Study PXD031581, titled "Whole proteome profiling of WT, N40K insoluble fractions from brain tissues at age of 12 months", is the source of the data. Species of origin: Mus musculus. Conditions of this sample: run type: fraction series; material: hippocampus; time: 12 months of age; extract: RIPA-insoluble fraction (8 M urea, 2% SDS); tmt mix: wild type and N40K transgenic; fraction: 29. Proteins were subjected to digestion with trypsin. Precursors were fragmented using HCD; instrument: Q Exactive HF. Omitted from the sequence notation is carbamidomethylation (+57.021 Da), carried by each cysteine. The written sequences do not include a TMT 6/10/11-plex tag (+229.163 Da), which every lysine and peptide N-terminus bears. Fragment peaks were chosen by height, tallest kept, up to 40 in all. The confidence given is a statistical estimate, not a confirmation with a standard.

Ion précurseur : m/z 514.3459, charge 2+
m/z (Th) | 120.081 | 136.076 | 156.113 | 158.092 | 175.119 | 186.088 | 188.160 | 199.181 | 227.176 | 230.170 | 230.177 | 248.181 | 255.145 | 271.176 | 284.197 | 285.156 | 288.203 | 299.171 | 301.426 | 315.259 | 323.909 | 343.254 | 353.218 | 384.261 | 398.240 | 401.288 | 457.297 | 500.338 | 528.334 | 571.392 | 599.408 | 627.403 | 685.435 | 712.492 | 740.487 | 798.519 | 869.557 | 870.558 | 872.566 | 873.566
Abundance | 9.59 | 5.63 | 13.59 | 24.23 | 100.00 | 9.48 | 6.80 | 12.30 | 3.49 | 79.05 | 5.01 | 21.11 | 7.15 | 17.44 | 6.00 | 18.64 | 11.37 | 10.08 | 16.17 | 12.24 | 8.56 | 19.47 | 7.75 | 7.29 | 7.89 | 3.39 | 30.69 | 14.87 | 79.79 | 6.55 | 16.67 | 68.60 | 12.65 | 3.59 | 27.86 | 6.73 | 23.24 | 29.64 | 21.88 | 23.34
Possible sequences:
1) LNAVLIR (secure)
Modifications: only the fixed ones
Calculated monoisotopic mass: 1026.6753 Da
Error: +1.9 ppm
Bonds covered: 6 of 6
Protein's organism: Mus musculus
Observed mass: 1026.677 Da
Peak identities:
175.119,y1
288.203,y2
401.288,y3
571.392,y5
685.435,y6
343.254,b1
457.297,b2
528.334,b3
627.403,b4
740.487,b5
158.092,y1-NH3
271.176,y2-NH3
384.261,y3-NH3
315.259,a1
500.338,a3
599.408,a4
712.492,a5
186.088,internal NA
199.181,internal LI-CO
227.176,internal LI
284.197,internal AVL
285.156,internal NAV
398.240,internal NAVL
230.170,intact tag